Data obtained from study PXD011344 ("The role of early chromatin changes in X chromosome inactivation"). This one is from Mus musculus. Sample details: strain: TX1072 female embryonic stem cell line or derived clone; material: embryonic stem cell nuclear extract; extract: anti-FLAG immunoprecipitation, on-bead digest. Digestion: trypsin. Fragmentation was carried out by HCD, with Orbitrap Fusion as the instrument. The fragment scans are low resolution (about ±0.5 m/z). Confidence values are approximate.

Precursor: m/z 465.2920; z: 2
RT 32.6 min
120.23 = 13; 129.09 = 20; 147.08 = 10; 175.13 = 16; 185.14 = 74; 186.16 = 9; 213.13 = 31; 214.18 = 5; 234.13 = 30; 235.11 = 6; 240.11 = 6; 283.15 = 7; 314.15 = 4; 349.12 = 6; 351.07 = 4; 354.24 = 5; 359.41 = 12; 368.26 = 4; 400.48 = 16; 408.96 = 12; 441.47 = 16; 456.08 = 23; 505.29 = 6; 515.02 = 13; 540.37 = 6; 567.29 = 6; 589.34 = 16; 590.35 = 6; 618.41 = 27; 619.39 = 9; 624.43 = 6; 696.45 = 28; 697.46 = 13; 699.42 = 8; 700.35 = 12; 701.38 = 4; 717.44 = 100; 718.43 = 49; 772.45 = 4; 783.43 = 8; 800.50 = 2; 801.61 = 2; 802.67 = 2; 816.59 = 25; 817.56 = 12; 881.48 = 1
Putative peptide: LVVLRDSK
Reliability: secure
Mods: none | Elemental formula: C41H76N12O12 | Error: -1.2 ppm | Matched intensity: 72% | Bonds covered: 7 of 7 | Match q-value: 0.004 | From protein: Tight junction protein 2 (Tjp2, Q9Z0U1) | Organism: Mus musculus | Precursor neutral mass: 928.569 Da | Residues the ladder does not order: none
Peak identities:
120.23 = 13 ?; 129.09 = 20 y1-18; 147.08 = 10 y1; 175.13 = 16 ?; 185.14 = 74 a2; 186.16 = 9 ?; 213.13 = 31 b2; 214.18 = 5 ?; 234.13 = 30 y2; 235.11 = 6 ?; 240.11 = 6 ?; 283.15 = 7 ?; 314.15 = 4 ?; 349.12 = 6 y3; 351.07 = 4 ?; 354.24 = 5 ?; 359.41 = 12 y6^2; 368.26 = 4 ?; 400.48 = 16 ?; 408.96 = 12 y7^2; 441.47 = 16 ?; 456.08 = 23 ?; 505.29 = 6 y4; 515.02 = 13 ?; 540.37 = 6 ?; 567.29 = 6 ?; 589.34 = 16 ?; 590.35 = 6 ?; 618.41 = 27 y5; 619.39 = 9 y5 13C; 624.43 = 6 ?; 696.45 = 28 b6; 697.46 = 13 b6 13C; 699.42 = 8 y6-18; 700.35 = 12 y6-17; 701.38 = 4 y6-17 13C; 717.44 = 100 y6; 718.43 = 49 y6 13C; 772.45 = 4 ?; 783.43 = 8 b7; 800.50 = 2 ?; 801.61 = 2 ?; 802.67 = 2 ?; 816.59 = 25 y7; 817.56 = 12 y7 13C; 881.48 = 1 ?